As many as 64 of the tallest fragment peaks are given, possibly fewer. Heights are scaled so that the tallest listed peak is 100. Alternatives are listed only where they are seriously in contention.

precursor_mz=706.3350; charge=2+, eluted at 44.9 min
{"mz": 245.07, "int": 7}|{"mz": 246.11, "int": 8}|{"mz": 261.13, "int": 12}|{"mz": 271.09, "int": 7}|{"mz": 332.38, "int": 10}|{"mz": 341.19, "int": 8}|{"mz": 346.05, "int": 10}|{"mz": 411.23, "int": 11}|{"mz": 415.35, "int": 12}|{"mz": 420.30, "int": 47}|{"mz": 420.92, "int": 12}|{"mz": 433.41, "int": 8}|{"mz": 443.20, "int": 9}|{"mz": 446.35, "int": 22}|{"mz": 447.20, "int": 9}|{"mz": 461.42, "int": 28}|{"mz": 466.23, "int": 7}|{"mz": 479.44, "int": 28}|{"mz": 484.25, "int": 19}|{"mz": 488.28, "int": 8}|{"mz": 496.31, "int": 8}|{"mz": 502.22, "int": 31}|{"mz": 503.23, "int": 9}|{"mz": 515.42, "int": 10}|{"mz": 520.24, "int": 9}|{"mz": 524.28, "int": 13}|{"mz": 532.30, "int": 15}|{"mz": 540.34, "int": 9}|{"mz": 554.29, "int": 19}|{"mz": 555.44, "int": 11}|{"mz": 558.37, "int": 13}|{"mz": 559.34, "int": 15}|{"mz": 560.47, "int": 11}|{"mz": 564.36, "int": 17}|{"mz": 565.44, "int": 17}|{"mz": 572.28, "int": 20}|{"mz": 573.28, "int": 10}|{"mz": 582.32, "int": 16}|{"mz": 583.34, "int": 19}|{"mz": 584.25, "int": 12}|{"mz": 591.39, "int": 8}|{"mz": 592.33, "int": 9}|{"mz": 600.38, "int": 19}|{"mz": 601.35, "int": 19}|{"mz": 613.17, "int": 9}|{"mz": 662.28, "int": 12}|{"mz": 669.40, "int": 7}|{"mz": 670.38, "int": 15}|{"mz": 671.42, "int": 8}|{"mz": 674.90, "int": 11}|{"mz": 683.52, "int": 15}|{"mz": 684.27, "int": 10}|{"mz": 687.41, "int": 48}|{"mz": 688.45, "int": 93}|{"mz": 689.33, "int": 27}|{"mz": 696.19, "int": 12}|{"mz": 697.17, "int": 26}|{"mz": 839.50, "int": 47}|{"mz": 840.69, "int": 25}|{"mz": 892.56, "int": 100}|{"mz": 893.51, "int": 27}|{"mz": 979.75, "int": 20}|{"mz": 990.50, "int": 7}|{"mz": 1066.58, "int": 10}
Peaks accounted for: y3 +TYK 411.23 | y8 892.56 | y10 +SS 1066.58 | b2 +DE 245.07 | b3 +T 346.05 | b5 +SS 520.24 | b5-18 502.22 | b7-18 696.19 | b5-18+i 503.23 | y8+i 893.51
Peptide call: DETSSPPTSVTYK
How sure: very likely
Theoretical neutral mass: 1410.6515 Da
Protein: DNA topoisomerase (ATP-hydrolyzing) (MXAN_2483, Q1D9H0)
Residues: 210-222
Observed mass: 1410.655 Da
Residues the ladder does not order: D1-E2, P6-V10, T11-K13

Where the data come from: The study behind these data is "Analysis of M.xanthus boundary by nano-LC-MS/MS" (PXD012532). Taxon: Myxococcus xanthus DK 1622. Proteolytic enzyme: trypsin. MS/MS on LTQ Orbitrap Velos, fragmentation by CID. Expect fragment mass errors of up to 0.5 m/z.